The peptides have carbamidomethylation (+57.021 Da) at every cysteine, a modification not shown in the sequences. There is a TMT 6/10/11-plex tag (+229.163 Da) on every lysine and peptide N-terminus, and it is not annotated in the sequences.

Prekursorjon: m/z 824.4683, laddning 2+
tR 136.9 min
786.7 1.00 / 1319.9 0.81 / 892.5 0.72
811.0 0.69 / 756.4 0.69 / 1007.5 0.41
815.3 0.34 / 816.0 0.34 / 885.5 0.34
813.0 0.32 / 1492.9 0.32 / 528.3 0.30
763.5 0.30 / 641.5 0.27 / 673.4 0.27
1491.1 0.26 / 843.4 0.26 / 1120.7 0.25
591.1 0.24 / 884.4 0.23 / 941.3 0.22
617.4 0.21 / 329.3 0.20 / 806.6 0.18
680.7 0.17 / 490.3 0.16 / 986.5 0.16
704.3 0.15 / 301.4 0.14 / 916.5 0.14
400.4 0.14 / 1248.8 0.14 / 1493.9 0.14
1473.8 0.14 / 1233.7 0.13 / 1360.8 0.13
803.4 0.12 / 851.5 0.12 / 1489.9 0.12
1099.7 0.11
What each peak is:
m/z 1319.9: y11
m/z 892.5: y7
m/z 756.4: b5
m/z 1007.5: y8
m/z 815.3: p-H2O++
m/z 885.5: b6
m/z 528.3: b3
m/z 763.5: y6
m/z 641.5: b4
m/z 1120.7: y9
m/z 329.3: b1
m/z 986.5: b7
m/z 400.4: b2
m/z 1248.8: y10
m/z 1473.8: b11
m/z 1360.8: b10
m/z 1099.7: b8
Putative peptide: VAQLDETLNFLR, almost certain
PTMs: only the fixed ones | Theoretical neutral mass: 1646.9195 Da | Share of listed intensity explained: 48% | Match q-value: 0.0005 | From protein: Purine nucleoside phosphorylase (PAPYR_1748, A0ABQ8UR69) | Taxon: Paratrimastix pyriformis | Neutral mass: 1646.922 Da | Cleavage: one end was not made by the enzyme | Order not shown by the fragments: N9-F10

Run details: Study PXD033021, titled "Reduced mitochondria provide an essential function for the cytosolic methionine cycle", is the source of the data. This sample is of Paratrimastix pyriformis origin. Sample conditions: material: cells; tmt channels: differential centrifugation subcellular fractions (LOPIT). The protease used was trypsin. MS2 spectra: CID, acquired on Orbitrap Fusion. Fragments were measured at unit resolution, so match them within 0.5 m/z.